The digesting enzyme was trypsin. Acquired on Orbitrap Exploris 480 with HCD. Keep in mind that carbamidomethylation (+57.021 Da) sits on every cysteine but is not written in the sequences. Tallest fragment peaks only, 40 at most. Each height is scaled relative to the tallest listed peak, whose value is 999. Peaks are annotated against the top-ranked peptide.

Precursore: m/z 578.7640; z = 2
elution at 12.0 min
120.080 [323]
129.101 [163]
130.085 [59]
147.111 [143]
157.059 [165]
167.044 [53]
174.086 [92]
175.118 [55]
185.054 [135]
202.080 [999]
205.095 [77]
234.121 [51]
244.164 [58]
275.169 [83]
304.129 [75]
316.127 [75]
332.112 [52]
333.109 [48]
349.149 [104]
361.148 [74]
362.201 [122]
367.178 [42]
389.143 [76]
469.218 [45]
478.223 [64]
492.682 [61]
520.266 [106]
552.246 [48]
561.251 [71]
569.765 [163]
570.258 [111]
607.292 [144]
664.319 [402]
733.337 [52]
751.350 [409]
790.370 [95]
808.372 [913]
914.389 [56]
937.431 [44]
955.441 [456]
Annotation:
* 147.111 = y1 +K
* 275.169 = y3 +GA
* 362.201 = y4 +S
* 520.266 = y6 +SA
* 664.319 = y8 +GS
* 751.350 = y9 +S
* 808.372 = y10 +G
* 955.441 = y11 +F
* 478.223 = y11^2
* 202.080 = b2 +SN
* 349.149 = b3 +F
* 129.101 = y1-H2O
* 130.085 = y1-NH3
* 733.337 = y9-H2O
* 367.178 = y9-H2O^2
* 937.431 = y11-H2O
* 469.218 = y11-H2O^2
* 185.054 = b2-NH3
* 389.143 = b4-NH3
* 174.086 = a2
* 205.095 = internal-FG
* 120.080 = Imm-F
Call: SNFGSGSSASGAK
Posterior probability: 0.99
Modified residues: none | Theoretical neutral mass: 1155.5156 Da | Precursor error: -1.9 ppm | Matched intensity: 77% | Bonds covered: 8 of 12 | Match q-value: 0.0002 | Observed mass: 1155.513 Da